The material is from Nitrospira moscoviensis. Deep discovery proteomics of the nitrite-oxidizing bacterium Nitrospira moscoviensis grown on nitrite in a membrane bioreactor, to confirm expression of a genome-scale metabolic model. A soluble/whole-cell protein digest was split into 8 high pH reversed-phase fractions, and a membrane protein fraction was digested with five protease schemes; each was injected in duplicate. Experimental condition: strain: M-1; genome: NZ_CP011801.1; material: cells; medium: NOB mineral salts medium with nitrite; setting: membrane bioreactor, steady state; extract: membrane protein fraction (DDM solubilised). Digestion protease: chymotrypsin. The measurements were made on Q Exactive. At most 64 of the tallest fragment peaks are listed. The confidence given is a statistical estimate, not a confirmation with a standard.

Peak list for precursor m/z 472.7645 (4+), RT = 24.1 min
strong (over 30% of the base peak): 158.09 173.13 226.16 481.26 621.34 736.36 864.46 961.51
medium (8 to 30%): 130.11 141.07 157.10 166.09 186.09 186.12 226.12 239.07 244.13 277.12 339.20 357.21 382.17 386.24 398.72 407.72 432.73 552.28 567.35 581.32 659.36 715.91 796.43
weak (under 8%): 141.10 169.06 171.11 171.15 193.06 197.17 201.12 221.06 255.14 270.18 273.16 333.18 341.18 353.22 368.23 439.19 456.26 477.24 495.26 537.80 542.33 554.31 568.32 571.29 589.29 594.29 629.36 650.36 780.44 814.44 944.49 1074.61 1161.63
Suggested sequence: NASGKLGVSLPKDGRLEF
Conf.: almost certain, 99%
Monoisotopic mass: 1887.0214 Da
Error: +4.0 ppm
Explained intensity: 78%
Organism: Nitrospira moscoviensis
Neutral mass: 1887.029 Da
Residues whose order the peaks leave open: N1-A2, S3-K5, G7-V8, G14-E17
Explained peaks:
m/z 157.10: int GV
m/z 158.09: a_2
m/z 166.09: y_1
m/z 169.06: b_2-NH3
m/z 171.11: int LG
m/z 173.13: int SL-CO
m/z 186.09: b_2
m/z 186.12: int GK
m/z 201.12: int SL
m/z 226.16: int PK
m/z 244.13: int KD
m/z 270.18: int LGV
m/z 273.16: int SGK
m/z 277.12: y_2-H2O
m/z 341.18: int PKD
m/z 357.21: int LGVS
m/z 386.24: int SGKL
m/z 398.72: b_9-H2O²⁺
m/z 407.72: b_9²⁺
m/z 432.73: y_7²⁺
m/z 456.26: int GRLE
m/z 481.26: y_8²⁺
m/z 537.80: y_9²⁺
m/z 554.31: int PKDGR
m/z 568.32: y_16³⁺
m/z 581.32: y_10²⁺
m/z 621.34: y_5
m/z 650.36: y_12-H2O²⁺
m/z 659.36: y_12²⁺
m/z 715.91: y_13²⁺
m/z 736.36: y_6
m/z 796.43: b_9-H2O
m/z 814.44: b_9
m/z 864.46: y_7
m/z 944.49: y_8-NH3
m/z 961.51: y_8
m/z 1161.63: y_10